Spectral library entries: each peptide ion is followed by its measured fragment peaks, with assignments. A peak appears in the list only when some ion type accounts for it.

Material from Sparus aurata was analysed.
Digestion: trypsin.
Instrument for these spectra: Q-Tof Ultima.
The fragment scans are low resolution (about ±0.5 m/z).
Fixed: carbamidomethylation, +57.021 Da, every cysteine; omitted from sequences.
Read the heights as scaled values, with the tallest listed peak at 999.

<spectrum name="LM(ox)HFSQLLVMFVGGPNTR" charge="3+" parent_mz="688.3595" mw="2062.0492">
<masses>276.2 370.2 380.2 470.3 487.3 527.3 543.3 544.3 584.3 601.3 683.4 700.4 707.4 742.4 760.4 845.4 847.5 855.4 873.4 874.5 975.5 978.5 986.5 1077.6 1085.6</masses>
<heights>65 63 61 76 101 112 63 265 117 999 76 528 62 111 377 87 421 121 470 62 72 285 197 158 146</heights>
<label>"y2+" "a3+" "b3-H2O+" "y4-NH3+" "y4+" "b4-H2O+ or y5-NH3+" "b9++" "y5+" "y6-NH3+" "y6+" "y7-NH3+" "y7+" "y13-H2O++" "b6-H2O+" "b6+ or b13++" "a7+" "y8+" "b7-H2O+" "b7+" "b7+ iso1" "y17++" "y9+" "b8+" "y10+" "b9+"</label>
</spectrum>
Certainty: 95%

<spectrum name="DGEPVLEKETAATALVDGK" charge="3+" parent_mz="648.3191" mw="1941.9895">
<masses>173.1 186.1 204.1 284.1 301.2 302.1 319.2 400.3 418.3 498.3 513.3 531.4 602.4 685.4 703.5 756.5 774.5 845.5 946.6 1075.6</masses>
<heights>172 135 750 209 199 267 999 217 679 131 120 608 566 145 460 166 403 235 251 201</heights>
<label>"b2+" "y2-H2O+" "y2+" "b3-H2O+" "y3-H2O+" "b3+" "y3+" "y4-H2O+" "y4+" "b5+" "y5-H2O+" "y5+" "y6+" "y7-H2O+" "y7+" "y8-H2O+" "y8+" "y9+" "y10+" "y11+"</label>
</spectrum>
Certainty: 99%

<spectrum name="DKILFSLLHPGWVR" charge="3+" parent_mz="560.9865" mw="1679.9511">
<masses>175.1 226.1 244.1 274.2 329.2 339.2 357.2 443.3 453.2 460.3 470.3 500.3 517.3 597.3 614.4 617.4 686.4 733.4 734.4 751.4 864.5 977.6 1064.6 1211.7</masses>
<heights>49 154 142 43 49 71 107 91 45 61 41 53 179 171 999 42 47 55 65 359 186 76 157 110</heights>
<label>"y1+" "b2-H2O+" "b2+" "y2+" "a3+" "b3-H2O+" "b3+" "y3-NH3+" "b4-NH3+" "y3+" "b4+" "y4-NH3+" "y4+" "y5-NH3+ or y10-H2O++" "y5+" "b5+" "b6-H2O+" "y6-H2O+" "y6-NH3+" "y6+" "y7+" "y8+" "y9+" "y10+"</label>
</spectrum>
Certainty: 99%

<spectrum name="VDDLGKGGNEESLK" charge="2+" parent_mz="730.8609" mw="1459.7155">
<masses>147.1 215.1 260.2 330.1 347.2 415.2 443.2 472.2 476.3 481.3 500.2 509.8 605.3 628.3 657.4 667.4 685.4 702.3 719.4 759.3 776.4 815.4 833.4 943.5 961.5 985.5 1000.5 1018.5 1114.5 1131.6 1183.5 1201.6 1246.6 1247.6 1314.6 1343.6 1361.7</masses>
<heights>40 92 94 813 197 157 58 60 111 44 46 84 45 46 48 41 58 51 52 85 154 85 999 50 270 103 51 664 57 291 92 48 323 42 55 53 183</heights>
<label>"y1+" "b2+" "y2+" "b3+" "y3+" "a4+" "b4+" "a5+" "y4+" "y9++" "b5+" "y10++" "y5+" "b6+" "a7+" "b7-H2O+" "b7+" "y6-NH3+" "y6+" "y7-NH3+" "y7+" "y8-H2O+" "y8+" "y9-H2O+" "y9+" "b10+" "y10-H2O+" "y10+" "b11+" "y11+" "b12-H2O+" "b12+" "y12+" "y12+ iso1" "b13+" "y13-H2O+" "y13+"</label>
</spectrum>
Certainty: 99%